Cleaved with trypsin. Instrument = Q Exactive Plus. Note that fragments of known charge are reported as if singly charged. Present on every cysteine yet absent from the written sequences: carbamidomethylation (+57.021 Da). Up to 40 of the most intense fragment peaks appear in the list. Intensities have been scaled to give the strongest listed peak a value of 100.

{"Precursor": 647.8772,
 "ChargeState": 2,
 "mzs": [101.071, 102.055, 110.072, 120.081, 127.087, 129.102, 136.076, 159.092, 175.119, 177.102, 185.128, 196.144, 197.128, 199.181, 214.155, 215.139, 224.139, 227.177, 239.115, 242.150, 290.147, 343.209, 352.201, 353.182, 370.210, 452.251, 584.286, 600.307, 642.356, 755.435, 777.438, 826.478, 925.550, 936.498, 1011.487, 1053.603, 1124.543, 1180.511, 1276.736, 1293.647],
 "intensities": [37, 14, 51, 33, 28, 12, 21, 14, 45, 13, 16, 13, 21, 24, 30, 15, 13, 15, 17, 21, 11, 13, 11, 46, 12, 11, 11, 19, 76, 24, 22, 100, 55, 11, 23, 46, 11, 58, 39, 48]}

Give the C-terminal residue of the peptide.
The residue is arginine (R).

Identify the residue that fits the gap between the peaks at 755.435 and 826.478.
Delta = 71.043; match: alanine (A) (residue mass 71.037).

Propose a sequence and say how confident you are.
QLQVALPQLER
How sure: very strong, 99%
Competing matches: none

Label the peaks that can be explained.
175.119 y1
642.356 y5
755.435 y6
826.478 y7
925.550 y8
1053.603 y9
242.150 b2
370.210 b3
224.139 b2-H2O
352.201 b3-H2O
353.182 b3-NH3
452.251 b4-NH3
101.071 a1
214.155 a2
185.128 internal-AL
102.055 E immonium

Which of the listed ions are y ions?
y1, y5, y6, y7, y8 and y9.

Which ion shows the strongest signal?
The peak at m/z 826.478 is y7: the last 7 residues (ALPQLER), charge 1+.

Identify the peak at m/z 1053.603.
The annotation at m/z 1053.603 is y9, which stands for the last 9 residues (QVALPQLER), charge 1+.